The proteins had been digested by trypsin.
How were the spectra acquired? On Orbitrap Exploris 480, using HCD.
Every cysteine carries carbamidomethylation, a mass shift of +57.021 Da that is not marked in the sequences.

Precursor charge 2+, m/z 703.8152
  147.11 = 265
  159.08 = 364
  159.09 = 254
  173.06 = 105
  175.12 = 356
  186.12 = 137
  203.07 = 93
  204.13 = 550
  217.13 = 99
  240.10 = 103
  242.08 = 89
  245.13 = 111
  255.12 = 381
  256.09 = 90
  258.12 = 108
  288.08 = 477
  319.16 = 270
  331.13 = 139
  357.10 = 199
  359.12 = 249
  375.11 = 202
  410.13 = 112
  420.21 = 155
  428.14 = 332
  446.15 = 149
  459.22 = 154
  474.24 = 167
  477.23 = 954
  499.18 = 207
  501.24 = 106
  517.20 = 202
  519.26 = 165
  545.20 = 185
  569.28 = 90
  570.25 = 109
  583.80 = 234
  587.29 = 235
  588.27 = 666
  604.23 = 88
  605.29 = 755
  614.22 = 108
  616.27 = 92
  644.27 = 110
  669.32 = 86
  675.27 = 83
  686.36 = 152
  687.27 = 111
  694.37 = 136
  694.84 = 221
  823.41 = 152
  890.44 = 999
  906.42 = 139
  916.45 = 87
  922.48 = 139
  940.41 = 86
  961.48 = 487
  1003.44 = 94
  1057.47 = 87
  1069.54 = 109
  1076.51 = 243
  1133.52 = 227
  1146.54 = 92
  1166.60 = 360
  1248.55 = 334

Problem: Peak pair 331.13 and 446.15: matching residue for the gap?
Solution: The observed gap, 115.02, agrees with the residue mass of aspartate (D), 115.03.

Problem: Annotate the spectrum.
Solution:
y1 +K: 147.11
y2 +G: 204.13
y3 +D: 319.16
y4 +T: 420.21
y5 +G: 477.23
y6 +Q: 605.29
y8 +WV: 890.44
y9 +A: 961.48
y10 +D: 1076.51
y11 +G: 1133.52
y12 +N[Deamidated]: 1248.55
b2 +AS: 159.08
b4 +N[Deamidated]G: 331.13
b5 +D: 446.15
y2-H2O: 186.12
y5-H2O: 459.22
y6-NH3: 588.27
y12-NH3²⁺: 616.27
b3-H2O: 256.09
b5-H2O: 428.14
b6-H2O: 499.18
int N[Deamidated]G: 173.06
int SN[Deamidated]: 203.07
int AW: 258.12
int N[Deamidated]GD: 288.08
int N[Deamidated]GDA: 359.12
int SN[Deamidated]GD: 375.11
immonium W: 159.09

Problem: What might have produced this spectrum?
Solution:
1. ASN[Deamidated]GDAWVQGTDGK (prob. 99%)

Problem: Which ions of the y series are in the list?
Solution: y1, y2, y3, y4, y5, y6, y8, y9, y10, y11 and y12.